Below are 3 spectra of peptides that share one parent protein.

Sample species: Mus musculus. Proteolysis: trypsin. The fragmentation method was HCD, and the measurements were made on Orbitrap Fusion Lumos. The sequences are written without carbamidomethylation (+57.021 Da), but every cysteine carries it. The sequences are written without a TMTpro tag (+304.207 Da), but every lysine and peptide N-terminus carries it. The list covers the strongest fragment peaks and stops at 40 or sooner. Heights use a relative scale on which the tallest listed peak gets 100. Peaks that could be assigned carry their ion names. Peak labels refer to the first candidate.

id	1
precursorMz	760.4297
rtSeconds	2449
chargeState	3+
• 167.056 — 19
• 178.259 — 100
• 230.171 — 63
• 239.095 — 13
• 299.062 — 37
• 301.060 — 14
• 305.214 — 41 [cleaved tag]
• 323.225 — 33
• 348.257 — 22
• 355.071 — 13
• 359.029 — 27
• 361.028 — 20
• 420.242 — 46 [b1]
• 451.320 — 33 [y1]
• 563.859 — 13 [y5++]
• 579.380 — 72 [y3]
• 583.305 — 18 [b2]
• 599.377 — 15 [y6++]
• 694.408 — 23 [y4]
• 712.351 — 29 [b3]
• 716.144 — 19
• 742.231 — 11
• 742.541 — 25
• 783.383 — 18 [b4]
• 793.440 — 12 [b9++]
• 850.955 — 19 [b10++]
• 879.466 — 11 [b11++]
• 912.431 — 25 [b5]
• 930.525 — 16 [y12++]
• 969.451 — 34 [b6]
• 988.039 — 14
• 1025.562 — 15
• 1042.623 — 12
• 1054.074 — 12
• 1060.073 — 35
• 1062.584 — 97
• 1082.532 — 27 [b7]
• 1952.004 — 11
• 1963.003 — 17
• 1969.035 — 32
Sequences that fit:
1. DYEAEGIAKDGAK (confidence 99%)

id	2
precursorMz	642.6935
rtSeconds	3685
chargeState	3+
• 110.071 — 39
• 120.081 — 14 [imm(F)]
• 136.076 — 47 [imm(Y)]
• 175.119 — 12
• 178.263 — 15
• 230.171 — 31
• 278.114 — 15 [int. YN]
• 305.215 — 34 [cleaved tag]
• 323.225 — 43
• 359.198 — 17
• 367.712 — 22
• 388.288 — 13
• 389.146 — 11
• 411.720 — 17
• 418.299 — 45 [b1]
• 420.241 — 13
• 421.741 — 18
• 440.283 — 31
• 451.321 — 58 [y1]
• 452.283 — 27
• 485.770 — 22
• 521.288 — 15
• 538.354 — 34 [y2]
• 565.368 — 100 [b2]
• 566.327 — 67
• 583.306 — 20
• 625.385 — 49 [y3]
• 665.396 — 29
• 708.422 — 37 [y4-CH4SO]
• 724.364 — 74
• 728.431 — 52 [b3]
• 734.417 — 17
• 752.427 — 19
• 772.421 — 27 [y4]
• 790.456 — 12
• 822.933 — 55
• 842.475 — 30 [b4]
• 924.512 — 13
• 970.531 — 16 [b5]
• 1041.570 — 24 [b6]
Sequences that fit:
1. IFYNQAIM[+15.9949]SSK (confidence 99%)

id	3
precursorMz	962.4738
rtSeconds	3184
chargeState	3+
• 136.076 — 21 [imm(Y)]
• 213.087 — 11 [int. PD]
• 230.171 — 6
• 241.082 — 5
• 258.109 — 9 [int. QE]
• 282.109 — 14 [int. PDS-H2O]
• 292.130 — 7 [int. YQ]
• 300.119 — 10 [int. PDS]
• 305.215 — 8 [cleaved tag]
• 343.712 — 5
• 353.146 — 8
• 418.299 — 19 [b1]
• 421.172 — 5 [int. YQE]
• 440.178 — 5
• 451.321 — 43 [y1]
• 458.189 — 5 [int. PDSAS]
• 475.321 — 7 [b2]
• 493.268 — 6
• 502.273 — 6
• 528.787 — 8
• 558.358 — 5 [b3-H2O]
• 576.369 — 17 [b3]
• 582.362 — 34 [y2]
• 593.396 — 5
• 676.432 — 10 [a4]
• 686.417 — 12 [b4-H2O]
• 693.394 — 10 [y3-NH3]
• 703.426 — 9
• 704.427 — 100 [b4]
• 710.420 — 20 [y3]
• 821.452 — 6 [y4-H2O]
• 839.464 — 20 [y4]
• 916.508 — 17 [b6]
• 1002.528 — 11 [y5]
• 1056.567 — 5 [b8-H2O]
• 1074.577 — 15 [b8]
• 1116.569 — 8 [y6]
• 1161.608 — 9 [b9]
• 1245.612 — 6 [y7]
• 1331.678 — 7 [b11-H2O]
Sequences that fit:
1. LGTQPDSASSTYQENYEQMK (confidence 99%)

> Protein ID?
Methylcrotonoyl-CoA carboxylase beta chain, mitochondrial (Mccc2, Q3ULD5).

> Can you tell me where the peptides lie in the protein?
LGTQPDSASSTYQENYEQMK (31-50), IFYNQAIMSSK (194-204), DYEAEGIAKDGAK (412-424).

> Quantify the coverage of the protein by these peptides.
8% (44 of 563 residues).